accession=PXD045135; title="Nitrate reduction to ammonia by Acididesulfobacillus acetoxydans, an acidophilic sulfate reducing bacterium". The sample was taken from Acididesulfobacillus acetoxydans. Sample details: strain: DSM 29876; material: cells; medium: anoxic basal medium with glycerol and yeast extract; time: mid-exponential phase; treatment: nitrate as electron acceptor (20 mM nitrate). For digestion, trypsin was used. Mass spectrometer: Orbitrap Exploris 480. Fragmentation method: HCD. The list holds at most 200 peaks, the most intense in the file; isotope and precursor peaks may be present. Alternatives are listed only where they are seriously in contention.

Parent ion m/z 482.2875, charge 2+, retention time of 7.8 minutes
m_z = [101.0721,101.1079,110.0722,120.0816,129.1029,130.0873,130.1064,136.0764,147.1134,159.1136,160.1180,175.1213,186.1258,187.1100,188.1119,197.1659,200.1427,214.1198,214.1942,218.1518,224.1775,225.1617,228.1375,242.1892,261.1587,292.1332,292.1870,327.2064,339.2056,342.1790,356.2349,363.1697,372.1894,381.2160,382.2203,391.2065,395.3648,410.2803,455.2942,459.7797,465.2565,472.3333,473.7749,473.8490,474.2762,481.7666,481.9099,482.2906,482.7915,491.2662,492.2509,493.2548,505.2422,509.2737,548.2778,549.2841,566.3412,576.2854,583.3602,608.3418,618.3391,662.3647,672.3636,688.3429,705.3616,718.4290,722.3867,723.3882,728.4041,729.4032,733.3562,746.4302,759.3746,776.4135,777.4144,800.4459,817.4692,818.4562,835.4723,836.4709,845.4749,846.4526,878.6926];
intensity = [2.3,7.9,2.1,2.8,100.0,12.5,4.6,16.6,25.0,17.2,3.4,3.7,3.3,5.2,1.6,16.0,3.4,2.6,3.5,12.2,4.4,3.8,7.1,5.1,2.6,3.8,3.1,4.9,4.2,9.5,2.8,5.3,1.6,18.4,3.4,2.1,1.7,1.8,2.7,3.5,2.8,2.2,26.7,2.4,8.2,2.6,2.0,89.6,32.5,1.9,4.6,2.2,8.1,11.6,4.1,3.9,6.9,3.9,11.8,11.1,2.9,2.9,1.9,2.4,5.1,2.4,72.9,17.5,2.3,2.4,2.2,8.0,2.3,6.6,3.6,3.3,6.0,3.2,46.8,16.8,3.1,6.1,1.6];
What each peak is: 147.1134 y1, 218.1518 y2, 381.2160 y3, 509.2737 y4, 608.3418 y5, 722.3867 y6, 835.4723 y7, 242.1892 b2, 356.2349 b3, 455.2942 b4, 583.3602 b5, 292.1870 b5 2+, 746.4302 b6, 817.4692 b7, 129.1029 y1-H2O, 130.0873 y1-NH3, 200.1427 y2-H2O, 491.2662 y4-H2O, 492.2509 y4-NH3, 705.3616 y6-NH3, 818.4562 y7-NH3, 224.1775 b2-H2O, 225.1617 b2-NH3, 339.2056 b3-NH3, 566.3412 b5-NH3, 728.4041 b6-H2O, 729.4032 b6-NH3, 800.4459 b7-NH3, 101.1079 a1, 214.1942 a2, 718.4290 a6, 473.7749 parent-NH3 2+, 482.2906 parent 2+, 186.1258 int NV-CO, 214.1198 int NV, 228.1375 int IN, 292.1332 int QY, 327.2064 int INV, 342.1790 int NVQ, 363.1697 int QYA, 505.2422 int NVQY, 101.0721 immonium Q, 136.0764 immonium Y, 130.1064 y1-H2O isotope, 382.2203 y3 isotope, 474.2762 parent-NH3 2+ isotope, 482.7915 parent 2+ isotope, 493.2548 y4-NH3 isotope, 723.3882 y6 isotope, 836.4709 y7 isotope
Possible sequences: {"KINVQYAK": 0.99}
Mods: none
Calculated mass: 962.5549 Da
Precursor error: +5.7 ppm
Intensity explained: 84%
Backbone bonds with an ion: 7 of 7
Protein match: Protein translocase subunit SecY (secY, A0A8S0WWB5)
Neutral mass: 962.560 Da